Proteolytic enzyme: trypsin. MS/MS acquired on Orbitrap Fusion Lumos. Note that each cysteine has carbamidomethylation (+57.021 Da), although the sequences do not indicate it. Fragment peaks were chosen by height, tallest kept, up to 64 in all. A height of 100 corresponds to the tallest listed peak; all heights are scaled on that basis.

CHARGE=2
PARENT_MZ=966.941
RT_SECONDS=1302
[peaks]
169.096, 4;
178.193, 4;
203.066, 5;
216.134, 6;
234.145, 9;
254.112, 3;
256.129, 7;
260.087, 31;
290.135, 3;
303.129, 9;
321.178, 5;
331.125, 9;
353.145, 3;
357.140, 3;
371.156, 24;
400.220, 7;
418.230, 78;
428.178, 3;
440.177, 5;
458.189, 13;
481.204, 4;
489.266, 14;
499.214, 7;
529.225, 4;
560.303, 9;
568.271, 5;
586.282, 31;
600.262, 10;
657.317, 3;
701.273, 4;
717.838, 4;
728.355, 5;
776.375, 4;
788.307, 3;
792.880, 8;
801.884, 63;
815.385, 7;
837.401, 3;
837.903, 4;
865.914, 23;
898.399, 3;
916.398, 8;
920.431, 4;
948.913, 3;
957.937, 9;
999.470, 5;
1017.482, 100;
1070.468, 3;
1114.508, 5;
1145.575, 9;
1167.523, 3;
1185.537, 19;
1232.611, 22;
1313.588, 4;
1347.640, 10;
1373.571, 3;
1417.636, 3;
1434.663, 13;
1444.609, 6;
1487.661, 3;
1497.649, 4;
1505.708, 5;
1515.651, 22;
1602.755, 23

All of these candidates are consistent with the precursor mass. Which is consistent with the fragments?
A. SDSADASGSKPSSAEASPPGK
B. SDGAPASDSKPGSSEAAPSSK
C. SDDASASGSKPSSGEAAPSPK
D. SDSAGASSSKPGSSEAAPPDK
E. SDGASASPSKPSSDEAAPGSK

Choose B, SDGAPASDSKPGSSEAAPSSK.

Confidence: 0.99
Assignments:
| m/z | ion |
|---|---|
| 1017.482 | y11+ |
| 418.230 | y4+ |
| 801.884 | y17++ |
| 586.282 | int. PASDSK |
| 260.087 | b3+ |
| 371.156 | int. PASD |
| 865.914 | y19++ |
| 1602.755 | y17+ |
| 1515.651 | b17+ |
| 1232.611 | y13+ |
| 489.266 | y5+ |
| 458.189 | int. PASDS |
| 1434.663 | y15+ |
| 1347.640 | y14+ |
| 234.145 | y2+ |
| 560.303 | y6+ |
| 303.129 | a4+ |
| 331.125 | b4+ |
| 957.937 | p-H2O++ |
| 1145.575 | y12+ |
| 916.398 | b10+ |
| 792.880 | y17-H2O++ |
| 256.129 | int. PAS |
| 499.214 | b6+ |
| 400.220 | y4-H2O+ |
| 216.134 | y2-H2O+ |
| 1444.609 | b16+ |
| 999.470 | y11-H2O+ |
| 1505.708 | y16+ |
| 203.066 | b2+ |
| 321.178 | y3+ |
| 717.838 | y15++ |
| 920.431 | y10+ |
| 837.903 | y18++ 13C |
| 169.096 | int. AP |
| 776.375 | y8+ |
| 701.273 | b8+ |
| 1497.649 | b17-H2O+ |
| 481.204 | b6-H2O+ |
| 529.225 | int. PGSSEA |
| 428.178 | b5+ |
| 837.401 | y18++ |
| 788.307 | b9+ |
| 1070.468 | b12+ |
| 1487.661 | a17+ |
| 1373.571 | b15+ |
| 1417.636 | y15-NH3+ |